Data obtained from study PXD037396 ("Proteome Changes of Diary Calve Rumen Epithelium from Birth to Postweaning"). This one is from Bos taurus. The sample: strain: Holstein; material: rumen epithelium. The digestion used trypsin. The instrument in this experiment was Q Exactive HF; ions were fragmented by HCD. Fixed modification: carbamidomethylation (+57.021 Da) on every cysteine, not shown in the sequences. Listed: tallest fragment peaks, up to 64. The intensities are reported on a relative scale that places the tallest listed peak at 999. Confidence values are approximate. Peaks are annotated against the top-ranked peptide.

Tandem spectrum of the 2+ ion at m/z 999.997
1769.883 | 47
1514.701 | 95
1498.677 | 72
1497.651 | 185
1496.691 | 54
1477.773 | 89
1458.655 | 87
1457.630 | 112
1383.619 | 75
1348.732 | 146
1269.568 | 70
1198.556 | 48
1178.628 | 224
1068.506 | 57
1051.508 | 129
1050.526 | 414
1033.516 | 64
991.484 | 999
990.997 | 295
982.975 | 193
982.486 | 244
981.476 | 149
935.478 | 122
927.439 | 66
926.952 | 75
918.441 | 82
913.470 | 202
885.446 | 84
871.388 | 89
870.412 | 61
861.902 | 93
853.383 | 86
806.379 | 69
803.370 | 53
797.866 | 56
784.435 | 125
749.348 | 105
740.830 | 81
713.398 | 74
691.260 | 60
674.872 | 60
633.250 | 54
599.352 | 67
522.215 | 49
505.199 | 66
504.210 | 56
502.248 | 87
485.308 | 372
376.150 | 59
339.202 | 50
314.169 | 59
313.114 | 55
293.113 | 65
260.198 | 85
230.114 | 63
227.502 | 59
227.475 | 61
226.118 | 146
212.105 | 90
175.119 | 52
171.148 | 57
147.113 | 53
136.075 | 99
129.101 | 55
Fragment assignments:
147.113 y1
260.198 y2
485.308 y4
599.352 y5
713.398 y6
784.435 y7
913.470 y8
1050.526 y9
1178.628 y10
1348.732 y12
674.872 y12^2+
1477.773 y13
1769.883 y15
885.446 y15^2+
230.114 b2
522.215 b4
1514.701 b13
806.379 b14^2+
870.412 b15^2+
926.952 b16^2+
129.101 y1-H2O
1033.516 y9-NH3
927.439 y16-NH3^2+
212.105 b2-H2O
376.150 b3-NH3
504.210 b4-H2O
505.199 b4-NH3
633.250 b5-H2O
691.260 b6-NH3
803.370 b7-H2O
1068.506 b9-H2O
1198.556 b10-NH3
1269.568 b11-NH3
1383.619 b12-NH3
1496.691 b13-H2O
1497.651 b13-NH3
749.348 b13-NH3^2+
797.866 b14-NH3^2+
861.902 b15-NH3^2+
918.441 b16-NH3^2+
990.997 p-H2O^2+
991.484 p-NH3^2+
226.118 internal PQ
293.113 internal YE
339.202 internal PQL
136.075 imm. Y
ID: QTYEEGLKHEANNPQLK
Reliability: 99%
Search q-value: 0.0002
Stretches of unproven order: Q1-T2, Y3-E4, G6-L7